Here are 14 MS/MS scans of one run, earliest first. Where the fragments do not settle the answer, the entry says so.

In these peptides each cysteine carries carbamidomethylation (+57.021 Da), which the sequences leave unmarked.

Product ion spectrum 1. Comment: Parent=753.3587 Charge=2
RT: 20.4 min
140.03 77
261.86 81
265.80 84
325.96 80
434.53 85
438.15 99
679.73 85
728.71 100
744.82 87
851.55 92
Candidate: CYNCGQIGHLKR
Est. probability: 60%
Could also be: other (confidence 40%)
Identified fragments: b3 = 438.15

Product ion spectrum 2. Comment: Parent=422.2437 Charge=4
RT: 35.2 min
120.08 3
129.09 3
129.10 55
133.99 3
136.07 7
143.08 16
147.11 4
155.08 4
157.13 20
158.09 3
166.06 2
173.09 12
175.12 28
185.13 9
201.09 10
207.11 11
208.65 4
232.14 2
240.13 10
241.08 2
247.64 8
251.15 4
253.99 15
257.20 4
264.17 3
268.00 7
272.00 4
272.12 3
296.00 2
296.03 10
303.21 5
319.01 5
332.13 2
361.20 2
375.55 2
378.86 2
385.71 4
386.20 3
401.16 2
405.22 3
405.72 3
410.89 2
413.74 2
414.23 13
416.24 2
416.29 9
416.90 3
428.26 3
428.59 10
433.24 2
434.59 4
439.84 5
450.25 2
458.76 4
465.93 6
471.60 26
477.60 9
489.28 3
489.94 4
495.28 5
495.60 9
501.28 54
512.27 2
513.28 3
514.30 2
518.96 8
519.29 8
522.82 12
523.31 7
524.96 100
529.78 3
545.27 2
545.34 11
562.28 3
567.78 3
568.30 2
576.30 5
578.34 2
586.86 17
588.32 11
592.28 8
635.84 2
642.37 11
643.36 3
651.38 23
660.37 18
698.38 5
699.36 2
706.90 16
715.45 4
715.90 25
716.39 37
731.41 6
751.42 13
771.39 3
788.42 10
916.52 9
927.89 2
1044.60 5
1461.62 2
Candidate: unassigned

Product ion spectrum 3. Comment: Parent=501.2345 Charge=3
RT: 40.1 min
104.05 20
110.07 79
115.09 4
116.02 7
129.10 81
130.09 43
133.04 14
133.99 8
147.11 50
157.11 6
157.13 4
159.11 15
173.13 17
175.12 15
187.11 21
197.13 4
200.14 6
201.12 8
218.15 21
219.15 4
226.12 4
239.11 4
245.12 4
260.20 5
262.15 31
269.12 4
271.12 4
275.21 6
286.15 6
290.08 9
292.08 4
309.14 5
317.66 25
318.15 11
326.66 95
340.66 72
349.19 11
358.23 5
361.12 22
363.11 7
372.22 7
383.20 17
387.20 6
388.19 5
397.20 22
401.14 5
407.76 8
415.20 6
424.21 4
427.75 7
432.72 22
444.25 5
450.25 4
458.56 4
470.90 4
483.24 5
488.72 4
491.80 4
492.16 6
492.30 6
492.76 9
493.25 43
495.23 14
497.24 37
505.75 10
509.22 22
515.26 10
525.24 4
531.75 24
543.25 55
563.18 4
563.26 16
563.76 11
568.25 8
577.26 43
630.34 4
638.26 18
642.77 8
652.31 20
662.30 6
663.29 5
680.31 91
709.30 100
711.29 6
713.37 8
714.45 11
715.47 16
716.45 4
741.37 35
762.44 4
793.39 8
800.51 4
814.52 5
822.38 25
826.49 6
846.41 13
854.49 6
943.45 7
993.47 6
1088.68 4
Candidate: EREQHIAECMAK
Est. probability: 99%
Molecular formula: C60H100N20O21S2 | Order not fixed by the main ion series: E1-R2
Identified fragments: Imm-M = 104.05, Imm-H = 110.07, y1-H2O = 129.10, y1-NH3 = 130.09, Imm-C(cam) = 133.04, y1 = 147.11, y2-H2O = 200.14, y2-NH3 = 201.12, y2 = 218.15, b2-NH3 = 269.12, b2 = 286.15, internal EC = 290.08, internal CM = 292.08, b5++ = 340.66, y3 = 349.19, internal AEC = 361.12, internal CMA = 363.11, a3 = 387.20, b6-H2O++ = 388.19, b6++ = 397.20, b3 = 415.20, b7-NH3++ = 424.21, b7++ = 432.72, b8-NH3++ = 488.72, internal AECM = 492.16, precursor-H2O+++ = 495.23, b8++ = 497.24, y4 = 509.22, b4-H2O = 525.24, b4 = 543.25, b9-H2O++ = 568.25, b9++ = 577.26, y5 = 638.26, b10++ = 642.77, a5 = 652.31, b5-H2O = 662.30, b5 = 680.31, y6 = 709.30, b6 = 793.39, y7 = 822.38, b7-H2O = 846.41, b8 = 993.47

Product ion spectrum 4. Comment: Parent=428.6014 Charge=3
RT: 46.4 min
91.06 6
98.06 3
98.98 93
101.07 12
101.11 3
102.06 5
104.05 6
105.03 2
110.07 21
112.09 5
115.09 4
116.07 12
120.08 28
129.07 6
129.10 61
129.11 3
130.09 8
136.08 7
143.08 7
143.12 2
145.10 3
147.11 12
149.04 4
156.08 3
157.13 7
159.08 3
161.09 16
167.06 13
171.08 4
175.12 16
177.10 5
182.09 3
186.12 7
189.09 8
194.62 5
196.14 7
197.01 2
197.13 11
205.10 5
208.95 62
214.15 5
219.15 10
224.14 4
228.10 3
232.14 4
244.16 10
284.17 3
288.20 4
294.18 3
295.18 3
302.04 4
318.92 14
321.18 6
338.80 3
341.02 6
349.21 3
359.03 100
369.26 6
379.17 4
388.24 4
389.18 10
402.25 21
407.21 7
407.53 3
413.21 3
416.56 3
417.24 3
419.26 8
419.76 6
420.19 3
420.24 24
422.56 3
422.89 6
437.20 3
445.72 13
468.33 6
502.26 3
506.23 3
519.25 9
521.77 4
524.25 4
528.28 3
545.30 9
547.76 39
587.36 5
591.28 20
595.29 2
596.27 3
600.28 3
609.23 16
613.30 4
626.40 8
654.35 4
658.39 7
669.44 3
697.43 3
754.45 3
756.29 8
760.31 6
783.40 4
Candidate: RVLVTGAGKGIGR
Est. probability: 90%
Molecular formula: C55H102N20O15 | Order not fixed by the main ion series: R1-L3, T5-G6, G10-I11
Identified fragments: Imm-K = 101.11, Imm-R-NH3 = 112.09, b2-NH3++ = 120.08, a1 = 129.11, y1 = 175.12, y2 = 232.14, y6++ = 294.18, b3 = 369.26, y4 = 402.25, b4 = 468.33, y6 = 587.36, b6 = 626.40, y7 = 658.39, a7 = 669.44, b7 = 697.43, b8 = 754.45

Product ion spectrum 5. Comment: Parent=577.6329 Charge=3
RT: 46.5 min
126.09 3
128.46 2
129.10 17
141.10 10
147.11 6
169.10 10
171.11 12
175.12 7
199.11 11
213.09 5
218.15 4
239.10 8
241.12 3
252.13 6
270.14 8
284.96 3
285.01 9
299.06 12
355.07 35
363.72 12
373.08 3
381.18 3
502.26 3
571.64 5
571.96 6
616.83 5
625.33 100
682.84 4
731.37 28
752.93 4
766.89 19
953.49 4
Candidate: TPAPDPGSPRTPPPTSR
Est. probability: 90%
Molecular formula: C74H119N23O25 | Order not fixed by the main ion series: T1-P2, P6-S16
Identified fragments: internal PA-CO = 141.10, internal PA = 169.10, a2 = 171.11, y1 = 175.12, b2 = 199.11, internal PD = 213.09, b3-H2O = 252.13, b3 = 270.14, internal PAPD = 381.18, y12++ = 625.33, y13++ = 682.84, y14++ = 731.37, y15++ = 766.89

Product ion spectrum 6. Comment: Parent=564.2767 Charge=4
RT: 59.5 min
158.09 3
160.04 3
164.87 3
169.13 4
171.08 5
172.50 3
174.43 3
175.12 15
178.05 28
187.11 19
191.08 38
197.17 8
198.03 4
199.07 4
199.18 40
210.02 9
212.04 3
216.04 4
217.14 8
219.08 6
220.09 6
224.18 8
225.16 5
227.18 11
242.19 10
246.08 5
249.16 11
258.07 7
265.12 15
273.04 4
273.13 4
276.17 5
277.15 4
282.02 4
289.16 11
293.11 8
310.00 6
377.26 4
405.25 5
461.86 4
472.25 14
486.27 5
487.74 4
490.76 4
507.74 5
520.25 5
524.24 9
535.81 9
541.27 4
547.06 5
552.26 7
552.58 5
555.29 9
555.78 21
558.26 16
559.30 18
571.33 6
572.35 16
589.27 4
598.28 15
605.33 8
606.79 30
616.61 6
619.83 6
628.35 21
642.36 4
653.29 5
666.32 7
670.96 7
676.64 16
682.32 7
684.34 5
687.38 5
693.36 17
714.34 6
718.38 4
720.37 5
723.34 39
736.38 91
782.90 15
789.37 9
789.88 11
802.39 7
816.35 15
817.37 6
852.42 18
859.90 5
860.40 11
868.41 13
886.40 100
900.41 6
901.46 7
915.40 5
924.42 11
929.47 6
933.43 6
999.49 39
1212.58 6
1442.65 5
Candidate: ILYEGTHLDPERKHNGSSSN
Est. probability: 90%
Molecular formula: C95H148N30O34 | Order not fixed by the main ion series: Y3-E4, G5-T6, H7-D9, E11-S18, S19-N20
Identified fragments: a2 = 199.18, y2 = 220.09, b2 = 227.18, y18++++ = 507.74, y10++ = 558.26, y11-NH3++ = 598.28, y11++ = 606.79, y18+++ = 676.64, y19+++ = 714.34, y14++ = 789.37, y14++ M+1 = 789.88, y16-NH3++ = 859.90, y16++ = 868.41, y17-NH3++ = 924.42, y11 = 1212.58

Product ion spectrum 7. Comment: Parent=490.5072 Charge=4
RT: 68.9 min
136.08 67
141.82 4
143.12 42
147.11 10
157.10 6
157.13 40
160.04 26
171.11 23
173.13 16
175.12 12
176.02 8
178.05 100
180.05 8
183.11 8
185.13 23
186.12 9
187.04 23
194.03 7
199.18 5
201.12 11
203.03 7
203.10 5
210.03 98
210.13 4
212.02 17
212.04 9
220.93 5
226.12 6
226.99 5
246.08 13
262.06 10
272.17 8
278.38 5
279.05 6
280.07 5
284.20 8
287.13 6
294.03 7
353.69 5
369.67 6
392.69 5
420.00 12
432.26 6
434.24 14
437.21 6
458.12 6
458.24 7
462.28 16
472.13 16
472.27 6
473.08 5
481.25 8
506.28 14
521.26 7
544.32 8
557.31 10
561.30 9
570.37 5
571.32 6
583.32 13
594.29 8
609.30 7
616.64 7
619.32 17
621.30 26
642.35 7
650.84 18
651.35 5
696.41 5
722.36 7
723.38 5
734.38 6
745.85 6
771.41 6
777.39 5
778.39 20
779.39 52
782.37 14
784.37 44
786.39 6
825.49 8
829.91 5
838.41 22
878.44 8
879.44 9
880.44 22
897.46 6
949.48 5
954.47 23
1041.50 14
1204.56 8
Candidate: LAVGKTGQYSGIYDCAKK
Est. probability: 99%
Molecular formula: C86H139N23O27S | Order not fixed by the main ion series: L1-A2, G4-K5, G7-Q8, C15-K17
Identified fragments: Imm-Y = 136.08, y1 = 147.11, a2 = 157.13, b2 = 185.13, b3 = 284.20, internal TGQ = 287.13, y6++ = 392.69, y4 = 506.28, y9++ = 521.26, b6 = 570.37, y5 = 621.30, y13++ = 745.85, y6 = 784.37, y15-NH3++ = 829.91, y15++ = 838.41, y7-H2O = 879.44, y7-NH3 = 880.44, y7 = 897.46, y8 = 954.47, y9 = 1041.50, y10 = 1204.56

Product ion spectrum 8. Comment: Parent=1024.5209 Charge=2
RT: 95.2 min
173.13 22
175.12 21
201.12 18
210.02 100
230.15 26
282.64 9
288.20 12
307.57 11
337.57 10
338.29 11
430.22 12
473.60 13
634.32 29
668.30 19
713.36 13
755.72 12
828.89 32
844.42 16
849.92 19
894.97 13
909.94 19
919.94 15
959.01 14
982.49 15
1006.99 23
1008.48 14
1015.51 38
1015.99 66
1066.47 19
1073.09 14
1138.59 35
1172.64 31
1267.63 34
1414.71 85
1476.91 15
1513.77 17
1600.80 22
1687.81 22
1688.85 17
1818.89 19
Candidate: TKMSSVFEDQNAATHLIR
Est. probability: 90%
Molecular formula: C87H142N26O29S | Order not fixed by the main ion series: T1-K2, D9-L16
Identified fragments: y1 = 175.12, b2 = 230.15, y2 = 288.20, b4-H2O = 430.22, b6 = 634.32, y15++ = 844.42, y16++ = 909.94, precursor-H2O++ = 1015.51, precursor-NH3++ = 1015.99, y10 = 1138.59, y11 = 1267.63, y12 = 1414.71, y13 = 1513.77, y14 = 1600.80, y15 = 1687.81, y16 = 1818.89

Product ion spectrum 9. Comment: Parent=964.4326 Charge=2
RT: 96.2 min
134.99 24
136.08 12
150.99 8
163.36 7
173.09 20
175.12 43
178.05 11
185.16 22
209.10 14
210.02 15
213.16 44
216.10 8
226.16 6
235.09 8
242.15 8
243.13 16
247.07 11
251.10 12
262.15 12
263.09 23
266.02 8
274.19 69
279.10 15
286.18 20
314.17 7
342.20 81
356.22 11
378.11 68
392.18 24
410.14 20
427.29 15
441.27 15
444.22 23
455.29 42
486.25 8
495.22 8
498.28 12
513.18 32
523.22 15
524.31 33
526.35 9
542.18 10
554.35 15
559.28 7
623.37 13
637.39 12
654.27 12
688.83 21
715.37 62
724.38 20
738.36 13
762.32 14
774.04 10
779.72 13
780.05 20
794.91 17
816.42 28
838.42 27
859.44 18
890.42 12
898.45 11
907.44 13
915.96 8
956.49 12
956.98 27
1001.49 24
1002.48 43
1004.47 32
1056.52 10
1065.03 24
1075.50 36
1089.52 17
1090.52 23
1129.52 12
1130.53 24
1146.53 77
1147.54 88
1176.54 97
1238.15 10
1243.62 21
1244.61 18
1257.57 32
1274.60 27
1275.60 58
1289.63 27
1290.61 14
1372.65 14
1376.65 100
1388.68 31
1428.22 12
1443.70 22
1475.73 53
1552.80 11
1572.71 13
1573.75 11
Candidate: MMDYLQGSGETPQTDVR
Est. probability: 99%
Molecular formula: C79H126N22O30S2 | Order not fixed by the main ion series: Y4-L5, G9-E10, P12-D15
Identified fragments: Imm-Y = 136.08, y1 = 175.12, a2 = 235.09, b2 = 263.09, y2 = 274.19, b3 = 378.11, internal DYL = 392.18, internal MDY = 410.14, internal MDYL = 523.22, b5 = 654.27, y6 = 715.37, y7 = 816.42, y9 = 1002.48, y10 = 1089.52, y10 M+1 = 1090.52, y11-NH3 = 1129.52, y11 = 1146.53, y11 M+1 = 1147.54, y12-NH3 = 1257.57, y12 = 1274.60

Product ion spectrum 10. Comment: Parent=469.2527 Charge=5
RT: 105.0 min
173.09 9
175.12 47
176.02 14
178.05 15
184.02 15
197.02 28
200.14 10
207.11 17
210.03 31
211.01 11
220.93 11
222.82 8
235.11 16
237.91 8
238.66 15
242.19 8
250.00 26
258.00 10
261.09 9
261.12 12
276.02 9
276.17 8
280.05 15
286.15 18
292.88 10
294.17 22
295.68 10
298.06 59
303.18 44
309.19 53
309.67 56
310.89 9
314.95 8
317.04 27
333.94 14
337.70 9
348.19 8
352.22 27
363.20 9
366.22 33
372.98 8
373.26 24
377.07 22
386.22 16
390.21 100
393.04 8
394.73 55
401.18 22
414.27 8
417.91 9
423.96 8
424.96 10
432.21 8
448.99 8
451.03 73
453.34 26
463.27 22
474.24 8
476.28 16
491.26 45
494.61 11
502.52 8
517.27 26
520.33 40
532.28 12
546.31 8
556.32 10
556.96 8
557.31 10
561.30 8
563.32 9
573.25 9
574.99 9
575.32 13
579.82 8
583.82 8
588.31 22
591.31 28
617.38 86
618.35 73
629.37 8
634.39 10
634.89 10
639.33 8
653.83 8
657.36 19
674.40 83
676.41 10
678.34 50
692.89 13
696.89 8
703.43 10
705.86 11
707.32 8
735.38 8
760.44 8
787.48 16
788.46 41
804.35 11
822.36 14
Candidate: TAKLQDFKSFLLKDSETSQR
Est. probability: 99%
Molecular formula: C103H168N28O34 | Order not fixed by the main ion series: T1-A2, K3-L4, Q5-D6, F7-K8, S9-F10
Identified fragments: b2 = 173.09, y1 = 175.12, y2-NH3 = 286.15, y2 = 303.18, y3 = 390.21, b4 = 414.27, y4 = 491.26, y9++ = 532.28, b15+++ = 574.99, b15+++ M+1 = 575.32, y10-H2O++ = 579.82, b10++ = 583.82, y11-NH3++ = 653.83, b6 = 657.36, b12++ = 696.89, y12++ = 705.86, y6 = 707.32, y7-H2O = 804.35, y7 = 822.36

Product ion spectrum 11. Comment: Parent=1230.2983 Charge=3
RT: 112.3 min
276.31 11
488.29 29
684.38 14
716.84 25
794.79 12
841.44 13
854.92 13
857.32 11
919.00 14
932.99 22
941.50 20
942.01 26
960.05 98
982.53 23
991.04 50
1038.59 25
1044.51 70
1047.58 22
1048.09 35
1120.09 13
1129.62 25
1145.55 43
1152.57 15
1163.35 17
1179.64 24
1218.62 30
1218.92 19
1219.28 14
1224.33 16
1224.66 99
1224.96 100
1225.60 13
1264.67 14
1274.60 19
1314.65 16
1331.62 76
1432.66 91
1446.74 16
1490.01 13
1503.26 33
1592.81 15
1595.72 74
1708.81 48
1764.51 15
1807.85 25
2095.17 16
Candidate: QIGKQEGGPFKAPTIETVVLYTGETPSEQDQGKR
Est. probability: 90%
Molecular formula: C161H258N44O55 | Order not fixed by the main ion series: Q1-E6, G7-E16, T17-V18, P26-D30, Q31-R34
Identified fragments: y4 = 488.29, b6 = 684.38, y13++ = 716.84, b16++ = 841.44, y15++ = 854.92, b18-NH3++ = 932.99, b18++ = 941.50, b18++ M+1 = 942.01, b19-NH3++ = 982.53, b19++ = 991.04, b20-H2O++ = 1038.59, y9 = 1044.51, b20++ = 1047.58, b20++ M+1 = 1048.09, y10 = 1145.55, b22++ = 1179.64, b12-NH3 = 1224.66, y11 = 1274.60, y12 = 1331.62, y13 = 1432.66, y28++ = 1503.26, b30-NH3++ = 1592.81, y14 = 1595.72, y15 = 1708.81

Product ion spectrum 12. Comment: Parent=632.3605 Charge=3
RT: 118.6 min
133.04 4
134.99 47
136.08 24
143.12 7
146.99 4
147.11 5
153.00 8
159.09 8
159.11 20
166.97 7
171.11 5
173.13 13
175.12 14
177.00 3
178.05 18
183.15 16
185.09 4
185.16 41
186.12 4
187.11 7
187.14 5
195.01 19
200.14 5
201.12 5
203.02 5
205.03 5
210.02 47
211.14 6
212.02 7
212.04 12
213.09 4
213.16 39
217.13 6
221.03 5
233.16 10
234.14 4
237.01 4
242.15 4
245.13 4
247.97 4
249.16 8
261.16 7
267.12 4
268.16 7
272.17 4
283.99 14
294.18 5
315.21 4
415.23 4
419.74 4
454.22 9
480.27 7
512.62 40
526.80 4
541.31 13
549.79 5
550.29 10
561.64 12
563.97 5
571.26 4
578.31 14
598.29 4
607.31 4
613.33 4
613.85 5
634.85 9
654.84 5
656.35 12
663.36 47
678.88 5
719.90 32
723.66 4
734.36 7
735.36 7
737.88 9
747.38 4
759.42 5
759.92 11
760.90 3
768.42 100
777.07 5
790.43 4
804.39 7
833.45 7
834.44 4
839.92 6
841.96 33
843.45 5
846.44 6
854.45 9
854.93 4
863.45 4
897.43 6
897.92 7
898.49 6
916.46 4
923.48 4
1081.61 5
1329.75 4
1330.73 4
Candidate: VLFPLGLGHAAEYVRPR
Est. probability: 99%
Molecular formula: C89H139N25O21 | Order not fixed by the main ion series: H9-R15
Identified fragments: Imm-Y = 136.08, y1 = 175.12, a2 = 185.16, b2 = 213.16, internal PLG = 268.16, y2 = 272.17, internal FPLG = 415.23, y14+++ = 512.62, y9++ = 549.79, y15+++ = 561.64, y10++ = 578.31, y11++ = 634.85, y12-NH3++ = 654.84, y12++ = 663.36, y13++ = 719.90, y14-H2O++ = 759.42, y14-NH3++ = 759.92, y14++ = 768.42, y15-NH3++ = 833.45, y15++ = 841.96, y16++ = 898.49

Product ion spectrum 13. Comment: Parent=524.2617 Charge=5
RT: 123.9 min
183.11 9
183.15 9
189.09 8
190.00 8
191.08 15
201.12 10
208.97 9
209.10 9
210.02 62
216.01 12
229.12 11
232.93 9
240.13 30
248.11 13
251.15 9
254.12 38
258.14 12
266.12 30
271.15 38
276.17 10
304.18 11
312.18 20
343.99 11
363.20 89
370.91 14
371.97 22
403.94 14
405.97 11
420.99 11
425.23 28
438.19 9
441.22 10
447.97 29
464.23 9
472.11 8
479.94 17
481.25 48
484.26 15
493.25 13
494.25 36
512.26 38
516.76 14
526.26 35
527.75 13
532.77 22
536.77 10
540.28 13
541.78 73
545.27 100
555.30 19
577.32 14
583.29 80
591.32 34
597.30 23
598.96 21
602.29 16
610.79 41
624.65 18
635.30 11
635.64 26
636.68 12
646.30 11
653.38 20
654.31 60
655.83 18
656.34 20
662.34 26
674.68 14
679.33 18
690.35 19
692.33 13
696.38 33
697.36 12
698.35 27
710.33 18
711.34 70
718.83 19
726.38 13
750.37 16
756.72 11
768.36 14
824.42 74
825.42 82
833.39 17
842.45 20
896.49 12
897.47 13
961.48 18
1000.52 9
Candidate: NRPGSALEKEVESMGAHLNAYSTR
Est. probability: 99%
Molecular formula: C109H177N35O38S | Order not fixed by the main ion series: N1-R2, P3-G4, K9-E10, T23-R24
Identified fragments: internal ST = 189.09, internal EV-CO = 201.12, internal AH = 209.10, internal EV = 229.12, internal EK-H2O = 240.13, b5-NH3++ = 248.11, internal HL = 251.15, b2-NH3 = 254.12, internal EK = 258.14, internal GAH = 266.12, b2 = 271.15, y2 = 276.17, y3 = 363.20, b4 = 425.23, y8++ = 481.25, a5 = 484.26, b5-H2O = 494.25, b5 = 512.26, y9++ = 516.76, y4 = 526.26, b10-H2O++ = 532.77, y10-NH3++ = 536.77, b10++ = 541.78, y10++ = 545.27, a6 = 555.30, b6 = 583.29, b11++ = 591.32, y5 = 597.30, y11-NH3++ = 602.29, y11++ = 610.79, y12++ = 654.31, b12++ = 655.83, b12++ M+1 = 656.34, b13-H2O++ = 690.35, b7 = 696.38, y6 = 711.34, y13++ = 718.83, y14++ = 768.36, y7 = 824.42, b8 = 825.42, y8 = 961.48

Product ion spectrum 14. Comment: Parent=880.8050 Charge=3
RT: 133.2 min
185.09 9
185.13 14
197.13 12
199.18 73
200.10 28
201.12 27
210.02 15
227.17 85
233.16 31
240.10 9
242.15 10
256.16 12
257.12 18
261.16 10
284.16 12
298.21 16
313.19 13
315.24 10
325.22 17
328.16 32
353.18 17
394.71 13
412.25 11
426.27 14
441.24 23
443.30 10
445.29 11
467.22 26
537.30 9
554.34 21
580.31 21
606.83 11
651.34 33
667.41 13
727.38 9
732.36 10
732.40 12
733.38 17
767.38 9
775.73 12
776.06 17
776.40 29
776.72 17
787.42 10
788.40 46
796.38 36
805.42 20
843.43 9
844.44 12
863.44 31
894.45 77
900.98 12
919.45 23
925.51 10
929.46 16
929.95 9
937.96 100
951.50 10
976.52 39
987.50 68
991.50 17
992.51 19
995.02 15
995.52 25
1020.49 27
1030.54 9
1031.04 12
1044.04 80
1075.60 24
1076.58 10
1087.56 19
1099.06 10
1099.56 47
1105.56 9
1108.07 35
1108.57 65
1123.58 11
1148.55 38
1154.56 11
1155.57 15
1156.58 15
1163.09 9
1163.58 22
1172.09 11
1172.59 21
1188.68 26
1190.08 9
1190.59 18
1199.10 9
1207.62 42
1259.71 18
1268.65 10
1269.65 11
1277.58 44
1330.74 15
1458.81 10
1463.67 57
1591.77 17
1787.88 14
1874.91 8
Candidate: LLAQQLVSPVKWEQTMHAIYER
Est. probability: 99%
Molecular formula: C120H190N32O33S | Order not fixed by the main ion series: P9-V10, Y20-R22
Identified fragments: internal SP = 185.09, internal LA = 185.13, internal PV = 197.13, a2 = 199.18, internal AQ = 200.10, b2 = 227.17, internal QL = 242.15, internal QQ = 257.12, internal VSP = 284.16, b3 = 298.21, internal LAQ = 313.19, internal PVK = 325.22, internal AQQ = 328.16, y6++ = 394.71, internal SPVK = 412.25, b4 = 426.27, internal LAQQ = 441.24, y3 = 467.22, b5-NH3 = 537.30, b5 = 554.34, y4 = 580.31, y5 = 651.34, b6 = 667.41, y6 = 788.40, y12++ = 796.38, y20+++ = 805.42, y14++ = 894.45, y7 = 919.45, y15++ = 937.96, y16++ = 987.50, b17++ = 995.52, y8 = 1020.49, b18++ = 1031.04, y17++ = 1044.04, y18-H2O++ = 1099.06, y18-NH3++ = 1099.56, y18++ = 1108.07, y18++ M+1 = 1108.57, y9 = 1148.55, y19-H2O++ = 1163.09, y19-NH3++ = 1163.58, y19++ = 1172.09, y19++ M+1 = 1172.59, y20-NH3++ = 1199.10, y20++ = 1207.62, y10 = 1277.58, y11 = 1463.67, y12 = 1591.77, y14 = 1787.88, y15 = 1874.91

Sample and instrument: The study covers Homo sapiens and Mus musculus. The digesting enzyme was trypsin. Instrument used: Q Exactive.